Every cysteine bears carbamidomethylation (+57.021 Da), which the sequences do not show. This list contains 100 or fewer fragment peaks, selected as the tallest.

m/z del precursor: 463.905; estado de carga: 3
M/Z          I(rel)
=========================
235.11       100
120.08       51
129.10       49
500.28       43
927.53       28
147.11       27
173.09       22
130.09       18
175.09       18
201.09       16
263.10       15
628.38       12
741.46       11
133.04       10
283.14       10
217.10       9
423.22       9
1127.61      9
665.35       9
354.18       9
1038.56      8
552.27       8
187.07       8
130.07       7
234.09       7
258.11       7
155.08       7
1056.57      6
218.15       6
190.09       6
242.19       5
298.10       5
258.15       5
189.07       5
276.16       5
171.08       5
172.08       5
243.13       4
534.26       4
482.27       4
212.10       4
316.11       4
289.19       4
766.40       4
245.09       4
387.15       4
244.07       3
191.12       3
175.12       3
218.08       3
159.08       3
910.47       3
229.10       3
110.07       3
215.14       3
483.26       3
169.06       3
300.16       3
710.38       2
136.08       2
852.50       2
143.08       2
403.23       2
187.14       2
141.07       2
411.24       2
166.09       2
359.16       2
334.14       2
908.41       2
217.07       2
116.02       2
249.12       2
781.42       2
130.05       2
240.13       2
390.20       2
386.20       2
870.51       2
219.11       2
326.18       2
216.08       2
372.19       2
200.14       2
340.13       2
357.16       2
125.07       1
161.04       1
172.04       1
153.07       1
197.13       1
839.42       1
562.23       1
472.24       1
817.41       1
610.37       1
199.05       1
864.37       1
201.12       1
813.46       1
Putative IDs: {"DFAEGELKPNAAK": "99%"}
Molecular formula: C61H96N16O21; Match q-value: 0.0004; Observed mass: 1388.693 Da; Order not shown by the fragments: D1-F2
Fragment assignments: 120.08 immonium F; 129.10 y1-H2O; 130.09 y1-NH3; 143.08 internal AA; 147.11 y1; 159.08 internal EG-CO; 169.06 internal EG-H2O; 173.09 internal AE-CO; 187.07 internal EG; 191.12 internal FA-CO; 200.14 y2-H2O; 201.09 internal AE; 201.12 y2-NH3; 212.10 internal PN; 215.14 internal EL-CO; 218.15 y2; 219.11 internal FA; 235.11 a2; 242.19 internal LK; 243.13 internal EL; 245.09 b2-H2O; 258.11 internal AEG; 263.10 b2; 283.14 internal PNA; 289.19 y3; 298.10 internal EGE-H2O; 300.16 internal GEL; 316.11 internal EGE; 334.14 b3; 354.18 internal PNAA; 386.20 y4-NH3; 387.15 internal AEGE; 403.23 y4; 411.24 internal KPNA; 500.28 y5; 628.38 y6; 741.46 y7; 852.50 y8-H2O; 870.51 y8; 927.53 y9; 1038.56 y10-H2O; 1056.57 y10; 1127.61 y11

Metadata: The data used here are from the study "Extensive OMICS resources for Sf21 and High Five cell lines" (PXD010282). Organisms in this study: Spodoptera frugiperda and Trichoplusia ni. Conditions of this sample: strain: Sf21; material: cells; extract: tryptic peptides, high pH reversed-phase prefractionated; method: MaxQuant Andromeda peak list, HCD FTMS. The protein sample was treated with trypsin for digestion. The software merged each recognised isotope cluster into one peak at charge 1.